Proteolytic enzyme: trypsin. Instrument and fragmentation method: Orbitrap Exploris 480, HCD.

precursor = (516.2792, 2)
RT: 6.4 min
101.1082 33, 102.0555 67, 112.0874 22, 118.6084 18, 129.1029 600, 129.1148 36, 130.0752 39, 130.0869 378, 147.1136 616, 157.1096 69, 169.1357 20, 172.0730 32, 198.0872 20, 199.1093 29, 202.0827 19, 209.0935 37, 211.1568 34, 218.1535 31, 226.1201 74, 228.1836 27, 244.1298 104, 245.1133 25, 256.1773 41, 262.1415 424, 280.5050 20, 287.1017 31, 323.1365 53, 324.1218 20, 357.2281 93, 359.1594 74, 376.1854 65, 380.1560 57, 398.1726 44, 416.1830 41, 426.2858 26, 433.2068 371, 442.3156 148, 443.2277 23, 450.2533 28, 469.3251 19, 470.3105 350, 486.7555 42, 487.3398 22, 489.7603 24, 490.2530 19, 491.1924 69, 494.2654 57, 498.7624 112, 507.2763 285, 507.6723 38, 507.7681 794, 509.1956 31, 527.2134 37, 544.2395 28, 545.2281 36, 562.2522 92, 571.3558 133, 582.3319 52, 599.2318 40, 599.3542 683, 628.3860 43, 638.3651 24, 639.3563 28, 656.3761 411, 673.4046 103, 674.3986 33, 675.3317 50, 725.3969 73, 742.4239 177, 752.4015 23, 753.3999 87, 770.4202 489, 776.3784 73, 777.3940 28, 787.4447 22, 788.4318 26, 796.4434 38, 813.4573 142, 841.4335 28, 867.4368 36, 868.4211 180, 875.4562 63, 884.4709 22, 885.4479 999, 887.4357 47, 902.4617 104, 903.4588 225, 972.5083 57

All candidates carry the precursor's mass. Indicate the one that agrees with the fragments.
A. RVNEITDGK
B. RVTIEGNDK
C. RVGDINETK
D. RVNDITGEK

RVTIEGNDK, labeled B.

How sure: 99%
Ion assignments:
101.11: imm(K)
102.06: imm(E)
112.09: imm(R-NH3)
129.10: y1-H2O
129.11: a1
130.09: y1-NH3
147.11: y1
172.07: GN internal
228.18: a2
244.13: y2-H2O
245.11: y2-NH3
256.18: b2
262.14: y2
287.10: GND internal
357.23: b3
359.16: y3-NH3
376.19: y3
416.18: y4-NH3
433.21: y4
442.32: a4
443.23: b8^2
470.31: b4
507.28: parent-H2O^2
507.77: parent-NH3^2
544.24: y5-H2O
545.23: y5-NH3
562.25: y5
571.36: a5
582.33: b5-NH3
599.35: b5
628.39: a6
638.37: b6-H2O
639.36: b6-NH3
656.38: b6
675.33: y6
742.42: a7
753.40: b7-NH3
770.42: b7
776.38: y7
867.44: b8-H2O
868.42: b8-NH3
875.46: y8
885.45: b8